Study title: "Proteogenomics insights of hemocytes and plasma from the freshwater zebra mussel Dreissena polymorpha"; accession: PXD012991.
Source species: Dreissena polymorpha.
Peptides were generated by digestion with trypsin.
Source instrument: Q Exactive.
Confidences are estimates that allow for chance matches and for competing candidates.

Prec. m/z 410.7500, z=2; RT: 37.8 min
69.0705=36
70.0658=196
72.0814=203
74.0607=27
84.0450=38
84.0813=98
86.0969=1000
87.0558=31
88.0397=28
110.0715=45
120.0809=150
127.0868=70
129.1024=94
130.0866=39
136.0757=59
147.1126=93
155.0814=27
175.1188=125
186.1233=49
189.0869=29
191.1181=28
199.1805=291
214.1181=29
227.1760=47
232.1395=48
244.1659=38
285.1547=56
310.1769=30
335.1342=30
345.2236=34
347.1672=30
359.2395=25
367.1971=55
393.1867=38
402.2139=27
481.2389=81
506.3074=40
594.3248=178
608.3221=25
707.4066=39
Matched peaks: 147.11 = y1 +K, 310.18 = y2 +Y, 367.20 = y3 +G, 481.24 = y4 +N, 594.32 = y5 +I, 707.41 = y6 +I, 227.18 = b2 +II, 129.10 = y1-H2O, 130.09 = y1-NH3, 199.18 = a2, 285.15 = int(ING), 335.13 = int(NGY), 84.08 = Imm-K-NH3, 86.10 = Imm-L/I, 87.06 = Imm-N, 136.08 = Imm-Y
First choice: IIINGYK
Estimated confidence: high
Not ruled out: none
Mods: none
Calculated monoisotopic mass: 819.4854 Da
Mass error: +0.0 ppm
Intensity explained: 62%
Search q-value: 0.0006
Taxon: Dreissena polymorpha
Order taken from the database: none